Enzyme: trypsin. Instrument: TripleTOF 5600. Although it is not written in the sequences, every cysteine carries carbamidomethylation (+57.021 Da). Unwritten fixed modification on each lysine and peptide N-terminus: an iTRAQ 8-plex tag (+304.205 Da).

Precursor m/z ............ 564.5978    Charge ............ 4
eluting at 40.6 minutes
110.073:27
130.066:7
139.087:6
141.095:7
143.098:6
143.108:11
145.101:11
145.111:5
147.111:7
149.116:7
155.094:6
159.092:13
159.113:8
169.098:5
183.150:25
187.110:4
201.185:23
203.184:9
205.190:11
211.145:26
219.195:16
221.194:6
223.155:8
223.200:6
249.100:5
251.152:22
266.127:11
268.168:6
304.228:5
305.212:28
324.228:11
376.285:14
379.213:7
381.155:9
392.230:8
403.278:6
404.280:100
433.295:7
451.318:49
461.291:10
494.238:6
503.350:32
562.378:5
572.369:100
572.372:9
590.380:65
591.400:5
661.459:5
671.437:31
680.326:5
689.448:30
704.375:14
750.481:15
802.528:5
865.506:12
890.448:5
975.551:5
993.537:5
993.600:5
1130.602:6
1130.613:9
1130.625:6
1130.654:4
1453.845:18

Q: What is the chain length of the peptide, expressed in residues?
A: 14 amino acid residues.

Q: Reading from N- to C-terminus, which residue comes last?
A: Residue: lysine (K).

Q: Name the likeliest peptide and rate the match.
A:
  VVSVLPILHQDWLK, almost certain

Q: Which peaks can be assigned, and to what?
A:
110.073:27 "Imm-H"
130.066:7 "?"
139.087:6 "?"
141.095:7 "?"
143.098:6 "?"
143.108:11 "?"
145.101:11 "?"
145.111:5 "?"
147.111:7 "?"
149.116:7 "?"
155.094:6 "?"
159.092:13 "Imm-W"
159.113:8 "?"
169.098:5 "?"
183.150:25 "LP-CO internal"
187.110:4 "?"
201.185:23 "?"
203.184:9 "?"
205.190:11 "?"
211.145:26 "LP internal"
219.195:16 "?"
221.194:6 "?"
223.155:8 "LH-CO internal"
223.200:6 "?"
249.100:5 "?"
251.152:22 "LH internal"
266.127:11 "HQ internal"
268.168:6 "?"
304.228:5 "?"
305.212:28 "whole tag"
324.228:11 "LPI internal"
376.285:14 "a1"
379.213:7 "?"
381.155:9 "?"
392.230:8 "?"
403.278:6 "?"
404.280:100 "b1"
433.295:7 "?"
451.318:49 "y1"
461.291:10 "?"
494.238:6 "LHQD internal"
503.350:32 "b2"
562.378:5 "?"
572.369:100 "?"
572.372:9 "b3-H2O"
590.380:65 "b3"
591.400:5 "?"
661.459:5 "a4"
671.437:31 "b4-H2O"
680.326:5 "?"
689.448:30 "b4"
704.375:14 "PILHQD internal"
750.481:15 "y3"
802.528:5 "b5"
865.506:12 "y4"
890.448:5 "?"
975.551:5 "y5-H2O"
993.537:5 "?"
993.600:5 "?"
1130.602:6 "?"
1130.613:9 "?"
1130.625:6 "y6"
1130.654:4 "?"
1453.845:18 "y9"

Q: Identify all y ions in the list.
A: y1, y3, y4, y6 and y9.

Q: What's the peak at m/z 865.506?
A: The identity of the m/z 865.506 peak is y4: the last 4 residues (DWLK), charge 1+.

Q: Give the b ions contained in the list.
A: b1, b2, b3, b4 and b5.